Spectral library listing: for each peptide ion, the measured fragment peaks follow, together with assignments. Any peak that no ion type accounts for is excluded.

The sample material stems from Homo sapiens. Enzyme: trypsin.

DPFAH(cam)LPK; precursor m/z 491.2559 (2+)
<pre>
244.163 [31.98] "y2+"
342.143 [7.58] "b3-H2O+"
357.245 [17.24] "y3+"
379.206 [87.40] "internal AH(cam)L"
413.176 [7.51] "b4-H2O+"
413.190 [83.74] "internal FAH(cam)"
433.745 [75.98] "y7++"
482.255 [32.62] "precursor-H2O++"
510.242 [53.37] "internal PFAH(cam)"
526.272 [100.00] "internal FAH(cam)L"
551.328 [17.66] "y4+"
597.273 [18.88] "a5+"
607.265 [7.08] "b5-H2O+"
622.365 [76.12] "y5+"
623.327 [49.00] "internal PFAH(cam)L"
625.268 [25.54] "b5+"
738.354 [45.78] "b6+"
769.435 [78.61] "y6+"
866.486 [11.02] "y7+"
</pre>
Certainty: fairly confident